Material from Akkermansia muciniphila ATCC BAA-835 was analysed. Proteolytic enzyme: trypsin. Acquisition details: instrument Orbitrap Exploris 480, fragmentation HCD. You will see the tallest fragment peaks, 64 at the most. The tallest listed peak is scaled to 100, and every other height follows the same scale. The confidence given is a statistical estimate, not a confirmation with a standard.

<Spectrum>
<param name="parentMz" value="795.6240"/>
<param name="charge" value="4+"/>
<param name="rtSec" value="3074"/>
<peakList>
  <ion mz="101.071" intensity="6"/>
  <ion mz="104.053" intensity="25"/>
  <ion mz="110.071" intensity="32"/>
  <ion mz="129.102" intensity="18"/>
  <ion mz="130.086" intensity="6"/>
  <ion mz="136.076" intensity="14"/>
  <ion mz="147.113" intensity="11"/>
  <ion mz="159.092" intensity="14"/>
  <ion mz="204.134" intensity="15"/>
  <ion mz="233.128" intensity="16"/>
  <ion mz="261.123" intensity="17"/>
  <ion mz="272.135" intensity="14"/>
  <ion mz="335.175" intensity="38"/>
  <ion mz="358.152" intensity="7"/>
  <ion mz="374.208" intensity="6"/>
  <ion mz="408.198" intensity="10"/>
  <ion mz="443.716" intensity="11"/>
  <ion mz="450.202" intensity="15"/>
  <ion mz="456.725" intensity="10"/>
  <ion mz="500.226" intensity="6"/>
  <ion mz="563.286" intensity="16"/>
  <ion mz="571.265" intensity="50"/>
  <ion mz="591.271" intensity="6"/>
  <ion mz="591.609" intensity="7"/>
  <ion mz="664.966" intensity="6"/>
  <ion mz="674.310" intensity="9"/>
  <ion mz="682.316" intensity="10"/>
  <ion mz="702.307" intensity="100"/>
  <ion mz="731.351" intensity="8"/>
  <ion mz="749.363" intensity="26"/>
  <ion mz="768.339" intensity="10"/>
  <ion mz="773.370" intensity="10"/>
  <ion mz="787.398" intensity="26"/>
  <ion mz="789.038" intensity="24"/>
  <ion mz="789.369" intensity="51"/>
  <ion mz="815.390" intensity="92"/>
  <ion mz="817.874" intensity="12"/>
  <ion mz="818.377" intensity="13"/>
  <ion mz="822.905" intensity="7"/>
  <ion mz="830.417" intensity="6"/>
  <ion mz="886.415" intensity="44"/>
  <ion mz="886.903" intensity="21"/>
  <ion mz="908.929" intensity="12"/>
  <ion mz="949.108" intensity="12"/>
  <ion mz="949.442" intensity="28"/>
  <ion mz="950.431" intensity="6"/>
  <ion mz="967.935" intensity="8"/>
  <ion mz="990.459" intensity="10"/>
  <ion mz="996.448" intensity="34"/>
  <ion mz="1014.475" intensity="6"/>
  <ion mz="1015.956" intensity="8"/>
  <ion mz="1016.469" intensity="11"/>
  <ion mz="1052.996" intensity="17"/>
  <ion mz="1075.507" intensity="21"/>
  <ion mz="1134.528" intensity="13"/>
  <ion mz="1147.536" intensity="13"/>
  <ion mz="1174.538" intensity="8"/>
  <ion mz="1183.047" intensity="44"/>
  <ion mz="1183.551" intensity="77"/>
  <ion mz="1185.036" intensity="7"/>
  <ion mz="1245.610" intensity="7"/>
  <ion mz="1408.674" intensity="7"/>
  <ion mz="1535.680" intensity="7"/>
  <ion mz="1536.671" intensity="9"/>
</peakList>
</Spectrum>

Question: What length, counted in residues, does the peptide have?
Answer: Peptide length = 26 residues.

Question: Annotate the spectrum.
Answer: 147.11 (y1+ +K); 204.13 (y2+ +G); 335.18 (y3+ +M); 450.20 (y4+ +D); 563.29 (y5+ +L); 749.36 (y6+ +W); 443.72 (y7++ +H); 1014.48 (y8+ +Q); 682.32 (y10++ +YW); 1535.68 (y12+ +GD); 768.34 (y12++); 817.87 (y13++ +V); 591.27 (y14+++ +H); 967.94 (y15++ +Y); 996.45 (y16++ +G); 1053.00 (y17++ +I); 1183.05 (y19++ +P(+15.99)F); 789.04 (y19+++); 272.14 (b2+ +RD); 500.23 (b4+ +PM); 571.27 (b5+ +A); 702.31 (b6+ +M); 815.39 (b7+ +L); 408.20 (b7++); 1075.51 (b9+ +P(+15.99)F); 1245.61 (b11+ +IG); 1408.67 (b12+ +Y); 773.37 (b13++ +H); 822.91 (b14++ +V); 908.93 (b16++ +GD); 990.46 (b17++ +Y); 1147.54 (b19++ +WQ); 949.11 (b23+++); 129.10 (y1-H2O+); 130.09 (y1-NH3+); 731.35 (y6-H2O+); 1174.54 (y19-NH3++); 674.31 (a6+); 787.40 (a7+); 233.13 (int. P(+15.99)F-CO); 261.12 (int. P(+15.99)F); 358.15 (int. GYH); 374.21 (int. LP(+15.99)F); 101.07 (imm Q); 104.05 (imm M); 110.07 (imm H); 136.08 (imm Y); 159.09 (imm W); 591.61 (y14+++ isotope); 789.37 (y19+++ isotope); 818.38 (y13++ isotope); 949.44 (b23+++ isotope); 1183.55 (y19++ isotope); 1536.67 (y12+ isotope)

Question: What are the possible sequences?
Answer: RDPMAMLP(+15.99)FIGYHVGDYWQHWLDMGK
Confidence in the match: near certain

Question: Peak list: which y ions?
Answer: y1, y2, y3, y4, y5, y6, y7, y8, y10, y12, y13, y14, y15, y16, y17 and y19.

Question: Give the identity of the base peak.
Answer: That's b6+ at m/z 702.307, in other words the first 6 residues (RDPMAM), charge 1+.

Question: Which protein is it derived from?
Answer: Phosphoenolpyruvate carboxykinase [GTP] (pckG, B2URF0), residues 465 to 490.

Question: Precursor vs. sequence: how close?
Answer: Error in ppm: +1.7 (calculated m/z 795.6227).